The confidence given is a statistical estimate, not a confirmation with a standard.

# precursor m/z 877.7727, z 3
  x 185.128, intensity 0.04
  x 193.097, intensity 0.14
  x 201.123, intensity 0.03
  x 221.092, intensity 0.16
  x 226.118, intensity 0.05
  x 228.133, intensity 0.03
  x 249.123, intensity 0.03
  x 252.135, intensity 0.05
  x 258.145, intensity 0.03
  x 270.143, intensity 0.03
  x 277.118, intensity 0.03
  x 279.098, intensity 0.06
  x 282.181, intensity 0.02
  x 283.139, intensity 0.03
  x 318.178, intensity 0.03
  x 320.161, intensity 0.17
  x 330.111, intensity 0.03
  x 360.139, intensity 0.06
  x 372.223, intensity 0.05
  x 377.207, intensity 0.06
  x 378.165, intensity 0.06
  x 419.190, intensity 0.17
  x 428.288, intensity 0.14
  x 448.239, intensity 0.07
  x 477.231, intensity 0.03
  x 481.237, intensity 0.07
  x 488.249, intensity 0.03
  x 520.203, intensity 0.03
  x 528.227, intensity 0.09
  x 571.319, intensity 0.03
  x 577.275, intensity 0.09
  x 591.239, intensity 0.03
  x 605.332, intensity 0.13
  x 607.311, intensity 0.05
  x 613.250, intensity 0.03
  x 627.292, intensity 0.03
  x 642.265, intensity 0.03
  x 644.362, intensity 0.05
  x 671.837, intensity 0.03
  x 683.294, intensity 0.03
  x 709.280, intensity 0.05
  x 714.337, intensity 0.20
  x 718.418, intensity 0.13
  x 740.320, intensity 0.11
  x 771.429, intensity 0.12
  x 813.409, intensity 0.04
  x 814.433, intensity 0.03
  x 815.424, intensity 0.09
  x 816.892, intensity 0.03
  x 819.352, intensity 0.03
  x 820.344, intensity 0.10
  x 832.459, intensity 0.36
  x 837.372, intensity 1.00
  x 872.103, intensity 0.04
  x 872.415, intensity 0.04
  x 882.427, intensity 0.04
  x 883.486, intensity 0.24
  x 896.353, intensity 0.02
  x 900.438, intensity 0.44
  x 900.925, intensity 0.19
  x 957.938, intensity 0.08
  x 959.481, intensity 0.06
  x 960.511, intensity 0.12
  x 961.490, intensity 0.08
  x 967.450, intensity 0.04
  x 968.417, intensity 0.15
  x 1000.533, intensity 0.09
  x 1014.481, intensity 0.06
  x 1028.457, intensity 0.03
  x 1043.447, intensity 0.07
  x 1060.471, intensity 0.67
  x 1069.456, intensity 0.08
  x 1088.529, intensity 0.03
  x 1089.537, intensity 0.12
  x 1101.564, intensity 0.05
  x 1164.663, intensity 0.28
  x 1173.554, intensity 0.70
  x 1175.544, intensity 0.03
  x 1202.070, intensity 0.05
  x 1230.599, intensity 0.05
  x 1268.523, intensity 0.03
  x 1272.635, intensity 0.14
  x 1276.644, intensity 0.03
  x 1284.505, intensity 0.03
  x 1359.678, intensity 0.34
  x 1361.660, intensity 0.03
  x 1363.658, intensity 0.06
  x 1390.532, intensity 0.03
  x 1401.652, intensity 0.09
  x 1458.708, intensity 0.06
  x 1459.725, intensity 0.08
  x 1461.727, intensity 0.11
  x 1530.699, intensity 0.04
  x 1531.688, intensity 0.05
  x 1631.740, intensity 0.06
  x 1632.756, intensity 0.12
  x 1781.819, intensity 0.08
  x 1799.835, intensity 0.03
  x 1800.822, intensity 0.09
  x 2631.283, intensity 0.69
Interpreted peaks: y3 +TEK 377.207, y4 +A 448.239, y5 +E 577.275, y6 +H 714.337, y7 +V 813.409, y8 +S 900.438, y9 +C[+57.0215] 1060.471, y10 +I 1173.554, y11 +V 1272.635, y12 +E 1401.652, y13 +E 1530.699, y14 +T 1631.740, y16 +PA 1799.835, b5 605.332, b6 +I 718.418, b7 +N 832.459, b9 +PA 1000.533, b12 +TEE 1359.678, b17++ 959.481, y2-H2O 258.145, y8-H2O 882.427, y9-NH3 1043.447, y16-H2O 1781.819, b4-H2O 488.249, b7-H2O 814.433, b7-NH3 815.424, b11-NH3++ 607.311, b12-NH3++ 671.837, precursor-NH3+++ 872.103, precursor 2631.283, internal-PAT-H2O 252.135, internal-PAT 270.143, internal-NPA 283.139, internal-TEE 360.139, internal-TFE 378.165, internal-TFEV 477.231, internal-PATEE 528.227, internal-PATEEV 627.292
Peptide matches:
1. KTFEVINPATEEVIC[+57.0215]SVHEATEK 99%
Modified residues: carbamidomethylation on C15
Formula: C114H183N29O40S
Calculated mass: 2630.2898 Da
Intensity explained: 50%
Bond coverage: 15 of 22
Organism: Sordaria macrospora
Neutral mass: 2630.296 Da

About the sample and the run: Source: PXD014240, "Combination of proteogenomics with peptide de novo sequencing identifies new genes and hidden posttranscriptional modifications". Taxon: Sordaria macrospora. The digest was prepared with trypsin.